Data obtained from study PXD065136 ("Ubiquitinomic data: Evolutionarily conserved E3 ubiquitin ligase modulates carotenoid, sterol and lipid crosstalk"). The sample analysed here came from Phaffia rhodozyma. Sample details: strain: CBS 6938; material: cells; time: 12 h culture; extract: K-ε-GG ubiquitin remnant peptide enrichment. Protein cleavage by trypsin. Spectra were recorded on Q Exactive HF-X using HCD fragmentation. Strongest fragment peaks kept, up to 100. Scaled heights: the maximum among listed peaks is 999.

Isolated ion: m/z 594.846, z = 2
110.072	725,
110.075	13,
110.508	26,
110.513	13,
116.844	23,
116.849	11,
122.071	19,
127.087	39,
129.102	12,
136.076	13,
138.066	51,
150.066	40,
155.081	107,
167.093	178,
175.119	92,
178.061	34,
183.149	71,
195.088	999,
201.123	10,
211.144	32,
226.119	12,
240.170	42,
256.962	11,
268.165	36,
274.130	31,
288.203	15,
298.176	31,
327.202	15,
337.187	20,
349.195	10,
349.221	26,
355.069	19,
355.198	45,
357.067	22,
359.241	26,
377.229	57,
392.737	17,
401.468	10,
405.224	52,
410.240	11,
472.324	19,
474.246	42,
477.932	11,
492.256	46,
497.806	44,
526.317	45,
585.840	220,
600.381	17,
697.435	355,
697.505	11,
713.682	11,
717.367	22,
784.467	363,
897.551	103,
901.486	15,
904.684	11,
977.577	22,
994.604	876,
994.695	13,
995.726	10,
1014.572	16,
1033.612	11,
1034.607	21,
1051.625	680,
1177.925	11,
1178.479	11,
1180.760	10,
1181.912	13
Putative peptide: HGPISPQLALR
Est. probability: 0.99
Mods: none; Calculated monoisotopic mass: 1187.6775 Da; Share of listed intensity explained: 91%; Bond coverage: 10 of 10; Precursor neutral mass: 1187.677 Da; Order taken from the database: none
Peak identities:
mz,ion
195.088,b2
994.604,y9
110.072,immonium H
1051.625,y10
784.467,y7
697.435,y6
585.840,p-H2O²⁺
167.093,a2
155.081,internal-GP
897.551,y8
175.119,y1
183.149,internal-PI-CO
377.229,a4
405.224,b4
492.256,b5
526.317,y10²⁺
355.198,internal-GPIS
497.806,y9²⁺
474.246,b5-H2O
127.087,internal-GP-CO
268.165,internal-GPI
211.144,internal-PI
274.130,b3-H2O
298.176,internal-PIS
349.221,y6²⁺
359.241,y3
977.577,y9-NH3
717.367,b7
1034.607,y10-NH3
472.324,y4
392.737,y7²⁺
600.381,y5
1014.572,b10
901.486,b9
288.203,y2
226.119,internal-PQ
410.240,internal-PQLA
1033.612,y10-H2O
201.123,internal-IS